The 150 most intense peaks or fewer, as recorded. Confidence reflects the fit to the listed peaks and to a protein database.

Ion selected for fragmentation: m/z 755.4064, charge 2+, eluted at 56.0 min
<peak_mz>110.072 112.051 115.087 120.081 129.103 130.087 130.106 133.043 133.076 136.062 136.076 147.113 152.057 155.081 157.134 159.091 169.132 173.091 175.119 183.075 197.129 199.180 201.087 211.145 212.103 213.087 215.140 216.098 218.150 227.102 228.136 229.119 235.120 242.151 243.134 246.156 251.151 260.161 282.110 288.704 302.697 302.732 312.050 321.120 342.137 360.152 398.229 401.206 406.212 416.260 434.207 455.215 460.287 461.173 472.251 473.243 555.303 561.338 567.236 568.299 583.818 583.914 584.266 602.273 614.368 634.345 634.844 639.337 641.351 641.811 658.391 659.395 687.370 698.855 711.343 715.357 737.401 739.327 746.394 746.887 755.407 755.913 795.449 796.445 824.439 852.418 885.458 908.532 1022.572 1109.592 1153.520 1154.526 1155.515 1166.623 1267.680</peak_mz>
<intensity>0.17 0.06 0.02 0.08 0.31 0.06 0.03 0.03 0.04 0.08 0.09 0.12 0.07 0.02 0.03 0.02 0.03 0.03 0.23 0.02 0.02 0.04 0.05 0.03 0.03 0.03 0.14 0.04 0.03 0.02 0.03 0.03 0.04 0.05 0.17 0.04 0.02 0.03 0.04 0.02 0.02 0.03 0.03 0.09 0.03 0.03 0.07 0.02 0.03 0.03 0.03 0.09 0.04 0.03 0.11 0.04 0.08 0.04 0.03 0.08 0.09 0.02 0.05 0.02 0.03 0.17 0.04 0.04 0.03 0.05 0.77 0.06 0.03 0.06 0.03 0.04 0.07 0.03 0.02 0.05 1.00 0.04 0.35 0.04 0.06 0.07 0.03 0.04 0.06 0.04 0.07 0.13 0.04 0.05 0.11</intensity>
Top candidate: LETGSNIHPTATIR (99%)
Modified residues: none
Formula: C64H108N20O22
Share of listed intensity explained: 60%
Protein: Mannose-1-phosphate guanylyltransferase catalytic subunit beta (tag-335, A3QMC8)
Species: Caenorhabditis elegans
Stretches of unproven order: A11-I13
Fragment annotation: H immonium 110.072 | internal-TA-H2O 155.081 | internal-TA 173.091 | y1 175.119 | a2 215.140 | internal-NI 228.136 | internal-HP 235.120 | b2 243.134 | internal-IH 251.151 | internal-TGSN 360.152 | y7(2+) 398.229 | b4 401.206 | y4 460.287 | y10(2+) 555.303 | y5 561.338 | y11(2+) 583.818 | b6-H2O 584.266 | b6 602.273 | y12(2+) 634.345 | y12(2+)+i 634.844 | y6-NH3 641.351 | y6 658.391 | y6+i 659.395 | a7 687.370 | y13(2+) 698.855 | b7 715.357 | parent-H2O(2+) 746.394 | parent-NH3(2+) 746.887 | parent(2+) 755.407 | parent(2+)+i 755.913 | y7 795.449 | b8 852.418 | y8 908.532 | y9 1022.572 | y10 1109.592 | y11 1166.623 | y12 1267.680

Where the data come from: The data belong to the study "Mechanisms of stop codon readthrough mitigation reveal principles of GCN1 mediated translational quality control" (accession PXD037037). Organisms in this study: Caenorhabditis elegans and Homo sapiens. Peptides were generated by digestion with trypsin. The peptide ions were fragmented by HCD; the mass spectrometer was Q Exactive HF.